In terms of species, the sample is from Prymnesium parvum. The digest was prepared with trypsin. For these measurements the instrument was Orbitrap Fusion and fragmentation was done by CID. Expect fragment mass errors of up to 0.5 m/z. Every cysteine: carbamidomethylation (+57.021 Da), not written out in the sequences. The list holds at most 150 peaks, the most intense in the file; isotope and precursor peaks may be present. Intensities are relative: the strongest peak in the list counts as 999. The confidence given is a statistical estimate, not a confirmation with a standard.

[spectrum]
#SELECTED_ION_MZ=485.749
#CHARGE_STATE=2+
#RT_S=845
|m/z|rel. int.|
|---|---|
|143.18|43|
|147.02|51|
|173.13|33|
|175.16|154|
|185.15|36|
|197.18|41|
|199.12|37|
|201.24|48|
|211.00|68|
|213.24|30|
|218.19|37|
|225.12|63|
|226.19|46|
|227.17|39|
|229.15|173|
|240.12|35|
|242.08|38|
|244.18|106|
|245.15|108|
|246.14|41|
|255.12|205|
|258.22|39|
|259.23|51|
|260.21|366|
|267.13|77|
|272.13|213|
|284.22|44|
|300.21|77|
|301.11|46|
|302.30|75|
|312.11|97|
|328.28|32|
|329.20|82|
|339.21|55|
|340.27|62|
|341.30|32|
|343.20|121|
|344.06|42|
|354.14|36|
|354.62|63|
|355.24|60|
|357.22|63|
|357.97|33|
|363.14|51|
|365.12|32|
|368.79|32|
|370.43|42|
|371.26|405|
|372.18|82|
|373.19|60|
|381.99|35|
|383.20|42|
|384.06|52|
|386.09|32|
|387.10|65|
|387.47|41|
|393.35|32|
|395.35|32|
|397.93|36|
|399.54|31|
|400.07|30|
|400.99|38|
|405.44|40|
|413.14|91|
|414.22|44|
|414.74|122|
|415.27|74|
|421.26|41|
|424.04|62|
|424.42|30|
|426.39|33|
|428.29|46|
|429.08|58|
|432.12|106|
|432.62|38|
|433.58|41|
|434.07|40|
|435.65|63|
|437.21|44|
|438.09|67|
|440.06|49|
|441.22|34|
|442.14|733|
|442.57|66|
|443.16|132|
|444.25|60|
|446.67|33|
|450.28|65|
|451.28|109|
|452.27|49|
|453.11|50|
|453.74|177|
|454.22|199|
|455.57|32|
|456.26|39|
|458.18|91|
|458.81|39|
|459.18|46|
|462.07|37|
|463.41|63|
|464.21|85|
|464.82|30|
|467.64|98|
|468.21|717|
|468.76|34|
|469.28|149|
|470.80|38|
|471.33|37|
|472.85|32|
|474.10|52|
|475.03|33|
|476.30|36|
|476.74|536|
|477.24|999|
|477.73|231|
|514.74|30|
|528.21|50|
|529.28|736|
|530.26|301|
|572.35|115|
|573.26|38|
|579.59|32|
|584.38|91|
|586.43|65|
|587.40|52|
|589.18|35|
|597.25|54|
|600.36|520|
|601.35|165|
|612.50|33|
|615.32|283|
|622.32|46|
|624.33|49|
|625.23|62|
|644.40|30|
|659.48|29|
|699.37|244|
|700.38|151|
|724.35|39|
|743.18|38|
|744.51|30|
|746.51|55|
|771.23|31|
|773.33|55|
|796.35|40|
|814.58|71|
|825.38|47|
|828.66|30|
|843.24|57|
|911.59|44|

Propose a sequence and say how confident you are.
  AAEVAPEQR, 0.99

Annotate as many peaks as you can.
143.18 [b2], 175.16 [y1], 244.18 [a3], 255.12 [b3-NH3], 272.13 [b3], 343.20 [a4], 371.26 [b4], 372.18 [b4 13C], 414.74 [y7^2+], 432.12 [y3], 442.14 [b5], 477.24 [precursor-H2O^2+], 529.28 [y4], 530.26 [y4 13C], 600.36 [y5], 601.35 [y5 13C], 699.37 [y6], 796.35 [b8]

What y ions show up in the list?
y1, y3, y4, y5, y6 and y7.

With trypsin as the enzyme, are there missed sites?
The peptide contains none.

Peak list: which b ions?
b2, b3, b4, b5 and b8.

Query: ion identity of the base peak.
You are looking at precursor-H2O^2+ at m/z 477.24, which corresponds to the whole peptide after loss of water.